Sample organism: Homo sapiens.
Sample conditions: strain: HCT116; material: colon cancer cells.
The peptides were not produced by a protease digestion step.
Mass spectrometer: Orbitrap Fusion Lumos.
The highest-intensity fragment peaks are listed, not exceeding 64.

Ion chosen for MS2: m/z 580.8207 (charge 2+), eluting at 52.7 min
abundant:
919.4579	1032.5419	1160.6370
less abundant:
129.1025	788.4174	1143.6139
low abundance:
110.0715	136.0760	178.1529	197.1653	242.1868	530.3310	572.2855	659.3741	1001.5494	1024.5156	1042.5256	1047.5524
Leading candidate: KLMEEIREL
Estimated confidence: very high
Other candidates: none
Mods: none
Chemical formula: C50H89N13O16S
Cleavages seen: 5 of 8
Protein: Zinc finger protein 644 (ZNF644, Q9H582)
Location: 476-484
Precursor neutral mass: 1159.627 Da
Ions assigned:
- 242.19: b_2
- 530.33: y_4
- 659.37: y_5
- 788.42: y_6
- 919.46: y_7
- 1032.54: y_8
- 1160.64: p